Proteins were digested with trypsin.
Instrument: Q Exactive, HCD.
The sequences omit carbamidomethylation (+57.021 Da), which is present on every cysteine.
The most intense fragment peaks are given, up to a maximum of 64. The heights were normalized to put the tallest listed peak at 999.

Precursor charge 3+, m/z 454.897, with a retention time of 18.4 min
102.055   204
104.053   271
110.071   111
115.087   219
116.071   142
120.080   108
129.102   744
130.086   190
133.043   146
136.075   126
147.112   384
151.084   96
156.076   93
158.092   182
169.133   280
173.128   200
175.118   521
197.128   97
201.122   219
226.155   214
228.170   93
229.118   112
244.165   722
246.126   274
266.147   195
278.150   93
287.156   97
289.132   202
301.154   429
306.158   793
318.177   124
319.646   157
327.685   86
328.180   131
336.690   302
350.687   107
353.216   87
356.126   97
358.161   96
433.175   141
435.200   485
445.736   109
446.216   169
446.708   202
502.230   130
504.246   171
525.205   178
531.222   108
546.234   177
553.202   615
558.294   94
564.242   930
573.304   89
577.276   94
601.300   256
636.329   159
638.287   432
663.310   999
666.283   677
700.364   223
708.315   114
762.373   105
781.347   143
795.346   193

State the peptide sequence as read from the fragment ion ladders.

Neutral precursor mass: 1361.669 Da, from m/z 454.897 at charge 3+.

y series, C-terminal end first, starting from the mass of water plus a proton (19.018):
y1 175.118: +156.100 = R
y2 306.158: +131.040 = M
y3 435.200: +129.042 = E
y4 564.242: +129.042 = E
y5 663.310: +99.068 = V
y6 762.373: +99.063 = V
Going from the last y ion to the whole peptide (MH+): 600.30 = unidentified residues

b ions, from the N-terminus, starting at a proton (1.007):
b2 228.170: +227.163 = a gap that may be K + V (this step gives no order)
b4 504.246: +276.076 = a gap that may be E + M(+15.99) (this step gives no order)
b5 601.300: +97.054 = P
b6 700.364: +99.064 = V

Partial sequence: <227.163><276.076>PVVEEMR.

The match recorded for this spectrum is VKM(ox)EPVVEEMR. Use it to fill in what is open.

227.163: VK, 227.163 by calculation
276.076: M(ox)E, 276.078 by calculation
Total: 1361.668 Da calculated, 1361.669 Da from the precursor.

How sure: firm, 99%
Identified fragments:
175.12 y1
306.16 y2
435.20 y3
564.24 y4
663.31 y5
762.37 y6
228.17 b2
504.25 b4
601.30 b5
301.15 b5^2+
700.36 b6
350.69 b6^2+
158.09 y1-17
289.13 y2-17
546.23 y4-18
573.30 a5
358.16 VEE internal
502.23 KM(ox)EP internal
102.06 Imm-E
104.05 Imm-M